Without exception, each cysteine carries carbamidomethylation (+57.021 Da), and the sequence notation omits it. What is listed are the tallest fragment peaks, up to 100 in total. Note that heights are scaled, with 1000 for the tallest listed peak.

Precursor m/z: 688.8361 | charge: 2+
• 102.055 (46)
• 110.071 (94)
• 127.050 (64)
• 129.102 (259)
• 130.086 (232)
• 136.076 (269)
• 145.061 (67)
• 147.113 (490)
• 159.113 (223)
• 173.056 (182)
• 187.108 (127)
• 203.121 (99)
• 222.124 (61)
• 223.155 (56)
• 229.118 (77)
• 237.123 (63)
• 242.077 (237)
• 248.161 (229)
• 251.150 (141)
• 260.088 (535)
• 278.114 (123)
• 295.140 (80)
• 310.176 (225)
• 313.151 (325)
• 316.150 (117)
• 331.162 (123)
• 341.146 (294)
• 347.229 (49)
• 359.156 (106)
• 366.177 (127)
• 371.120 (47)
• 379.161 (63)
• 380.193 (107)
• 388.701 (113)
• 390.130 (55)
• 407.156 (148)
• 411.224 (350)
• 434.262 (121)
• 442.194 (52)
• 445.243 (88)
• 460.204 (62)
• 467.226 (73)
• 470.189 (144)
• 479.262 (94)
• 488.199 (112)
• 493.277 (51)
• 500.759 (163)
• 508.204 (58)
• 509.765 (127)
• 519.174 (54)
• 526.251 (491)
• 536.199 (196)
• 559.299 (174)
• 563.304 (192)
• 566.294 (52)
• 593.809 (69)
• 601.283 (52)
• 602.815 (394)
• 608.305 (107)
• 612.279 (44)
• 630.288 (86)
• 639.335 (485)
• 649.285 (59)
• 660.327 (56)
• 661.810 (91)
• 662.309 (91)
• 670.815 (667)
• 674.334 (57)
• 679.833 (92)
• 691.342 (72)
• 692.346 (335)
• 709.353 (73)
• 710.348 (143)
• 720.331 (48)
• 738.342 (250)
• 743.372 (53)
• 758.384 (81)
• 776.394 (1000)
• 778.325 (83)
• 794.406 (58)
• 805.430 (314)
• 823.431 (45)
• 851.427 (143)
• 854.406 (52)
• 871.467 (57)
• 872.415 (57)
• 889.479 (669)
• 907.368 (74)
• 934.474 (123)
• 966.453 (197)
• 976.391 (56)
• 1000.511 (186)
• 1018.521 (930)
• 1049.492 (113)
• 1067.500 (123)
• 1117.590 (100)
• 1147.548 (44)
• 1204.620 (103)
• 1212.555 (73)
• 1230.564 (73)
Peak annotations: 147.113: y1, 310.176: y2, 411.224: y3, 526.251: y4, 639.335: y5, 776.394: y6, 388.701: y6++, 889.479: y7, 445.243: y7++, 1018.521: y8, 509.765: y8++, 1117.590: y9, 559.299: y9++, 1204.620: y10, 602.815: y10++, 660.327: y11++, 173.056: b2, 260.088: b3, 359.156: b4, 488.199: b5, 601.283: b6, 738.342: b7, 851.427: b8, 966.453: b9, 1067.500: b10, 1230.564: b11, 129.102: y1-H2O, 130.086: y1-NH3, 758.384: y6-H2O, 871.467: y7-H2O, 1000.511: y8-H2O, 500.759: y8-H2O++, 593.809: y10-H2O++, 242.077: b3-H2O, 341.146: b4-H2O, 470.189: b5-H2O, 720.331: b7-H2O, 1049.492: b10-H2O, 1212.555: b11-H2O, 145.061: a2, 331.162: a4, 460.204: a5, 710.348: a7, 823.431: a8, 679.833: precursor-H2O++, 159.113: SV-CO internal, 187.108: SV internal, 223.155: LH-CO internal, 229.118: VE internal, 251.150: LH internal, 316.150: SVE internal, 366.177: HID internal, 380.193: ELH internal, 467.226: HIDT internal, 479.262: VELH internal, 493.277: ELHI internal, 102.055: imm E, 110.071: imm H, 136.076: imm Y
Possible identities: {"GDSVELHIDTYK": 0.99}
Mods: none | Chemical formula: C60H93N15O22 | Share of listed intensity explained: 71% | Cleavages seen: 11 of 11 | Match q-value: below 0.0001 | Residues whose order the peaks leave open: none

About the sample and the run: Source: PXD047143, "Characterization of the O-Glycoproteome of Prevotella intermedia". Species of origin: Prevotella intermedia ATCC 25611 = DSM 20706. Conditions of this sample: strain: ATCC 25611. The digesting enzyme was trypsin. Instrument = Orbitrap Fusion Lumos.